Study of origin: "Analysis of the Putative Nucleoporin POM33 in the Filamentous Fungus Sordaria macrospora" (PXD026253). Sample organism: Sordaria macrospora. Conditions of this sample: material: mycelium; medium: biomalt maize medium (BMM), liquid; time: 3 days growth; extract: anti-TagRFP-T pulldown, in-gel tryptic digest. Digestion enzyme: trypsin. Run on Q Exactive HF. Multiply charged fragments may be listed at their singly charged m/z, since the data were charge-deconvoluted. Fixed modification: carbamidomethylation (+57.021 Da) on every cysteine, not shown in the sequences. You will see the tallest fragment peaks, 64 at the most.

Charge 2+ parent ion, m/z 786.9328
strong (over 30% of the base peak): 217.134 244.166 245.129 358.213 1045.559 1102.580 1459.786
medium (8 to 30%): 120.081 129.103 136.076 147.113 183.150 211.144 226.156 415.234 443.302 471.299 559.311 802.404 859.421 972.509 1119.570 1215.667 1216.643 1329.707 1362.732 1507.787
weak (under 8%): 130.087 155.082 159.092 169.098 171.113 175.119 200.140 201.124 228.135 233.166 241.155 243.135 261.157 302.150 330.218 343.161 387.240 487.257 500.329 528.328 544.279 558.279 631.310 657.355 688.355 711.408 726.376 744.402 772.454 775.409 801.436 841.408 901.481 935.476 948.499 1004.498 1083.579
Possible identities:
* IPFIGPFLESIDPK	90%
Modified residues: none
Elemental formula: C77H117N15O20
Bond coverage: 11 of 13
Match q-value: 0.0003
From protein: sterol 22-desaturase (SMACR_01710, A0A8S8ZYK6)
Location: 71-84
Protein's organism: Sordaria macrospora
Measured neutral mass: 1571.851 Da
Peak identities:
* 244.166 = y2+
* 1102.580 = y10+
* 358.213 = b3+
* 245.129 = int. PF
* 1459.786 = y13+
* 217.134 = int. PF-CO
* 1045.559 = y9+
* 120.081 = Imm-F
* 211.144 = b2+
* 1215.667 = y11+
* 1362.732 = y12+
* 415.234 = int. PFIG
* 1329.707 = b12+
* 183.150 = a2+
* 226.156 = y2-H2O+
* 129.103 = y1-H2O+
* 443.302 = a4+
* 147.113 = y1+
* 471.299 = b4+
* 559.311 = y5+
* 688.355 = y6+
* 302.150 = int. GPF
* 487.257 = int. PFLE
* 201.124 = int. SI
* 130.087 = y1-NH3+
* 801.436 = y7+
* 948.499 = y8+
* 330.218 = a3+
* 155.082 = int. GP
* 171.113 = int. IG
* 243.135 = int. LE